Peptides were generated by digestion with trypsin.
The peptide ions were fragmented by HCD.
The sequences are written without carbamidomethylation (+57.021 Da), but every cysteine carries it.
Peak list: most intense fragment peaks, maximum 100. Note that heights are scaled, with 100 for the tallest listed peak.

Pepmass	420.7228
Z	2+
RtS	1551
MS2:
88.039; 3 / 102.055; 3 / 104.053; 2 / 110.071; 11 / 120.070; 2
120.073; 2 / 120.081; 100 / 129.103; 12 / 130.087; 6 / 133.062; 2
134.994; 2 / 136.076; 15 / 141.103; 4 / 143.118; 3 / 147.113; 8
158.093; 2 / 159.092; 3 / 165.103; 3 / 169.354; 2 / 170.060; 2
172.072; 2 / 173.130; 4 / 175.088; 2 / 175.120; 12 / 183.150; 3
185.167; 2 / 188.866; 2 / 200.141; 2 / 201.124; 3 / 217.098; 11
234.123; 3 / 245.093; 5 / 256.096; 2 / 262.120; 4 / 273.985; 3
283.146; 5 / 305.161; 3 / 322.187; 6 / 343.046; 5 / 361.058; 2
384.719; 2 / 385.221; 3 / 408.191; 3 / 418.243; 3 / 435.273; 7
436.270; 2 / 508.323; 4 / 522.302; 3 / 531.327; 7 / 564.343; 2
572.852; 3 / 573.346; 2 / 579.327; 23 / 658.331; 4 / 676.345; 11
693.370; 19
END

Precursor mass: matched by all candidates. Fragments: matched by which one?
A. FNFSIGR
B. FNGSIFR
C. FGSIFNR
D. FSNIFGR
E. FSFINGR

B
b and y ions that find a matching peak: 4 for A, 7 for B, 2 for C, 2 for D and 2 for E.

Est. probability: 99%
Peak annotations: immonium F (120.08) | y1-NH3 (158.09) | internal NG (172.07) | internal SI-CO (173.13) | y1 (175.12) | internal SI (201.12) | a2 (234.12) | b2-NH3 (245.09) | b2 (262.12) | y2-NH3 (305.16) | y2 (322.19) | y3-NH3 (418.24) | y3 (435.27) | y4 (522.30) | y5 (579.33) | y6-NH3 (676.35) | y6 (693.37)